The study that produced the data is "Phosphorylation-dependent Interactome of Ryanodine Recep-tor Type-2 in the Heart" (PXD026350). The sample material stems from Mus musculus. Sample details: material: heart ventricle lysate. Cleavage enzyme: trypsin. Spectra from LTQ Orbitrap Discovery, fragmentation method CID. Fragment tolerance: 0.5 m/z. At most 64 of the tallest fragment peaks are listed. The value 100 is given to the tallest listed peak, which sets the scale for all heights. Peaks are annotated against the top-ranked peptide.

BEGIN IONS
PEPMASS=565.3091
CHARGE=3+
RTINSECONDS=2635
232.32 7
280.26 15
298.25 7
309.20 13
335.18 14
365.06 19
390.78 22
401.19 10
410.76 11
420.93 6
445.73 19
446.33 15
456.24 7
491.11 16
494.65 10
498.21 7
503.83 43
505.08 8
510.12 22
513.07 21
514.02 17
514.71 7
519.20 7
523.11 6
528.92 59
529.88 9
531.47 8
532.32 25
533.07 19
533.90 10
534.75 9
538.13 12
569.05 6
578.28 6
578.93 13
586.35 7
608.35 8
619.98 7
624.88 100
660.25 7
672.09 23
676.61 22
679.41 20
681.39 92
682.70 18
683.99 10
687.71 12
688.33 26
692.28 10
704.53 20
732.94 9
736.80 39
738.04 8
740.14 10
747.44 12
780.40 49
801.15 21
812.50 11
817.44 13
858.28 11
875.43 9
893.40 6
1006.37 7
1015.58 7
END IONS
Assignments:
335.18  y3 +TSK
232.32  y4²⁺ +K
578.28  y5 +D
679.41  y6 +T
780.40  y7 +T
390.78  y7²⁺
893.40  y8 +I
1006.37  y9 +I
503.83  y9²⁺
624.88  y11²⁺ +LE
681.39  y12²⁺ +L
688.33  b5
1015.58  b8 +IIT
660.25  a5
446.33  b3 or y4-NH3
Putative peptide: [+57.0215]-M[+15.9949]QLLEIITTDKTSK (confidence 75%) / anything else (confidence 25%)
Precursor neutral mass: 1692.905 Da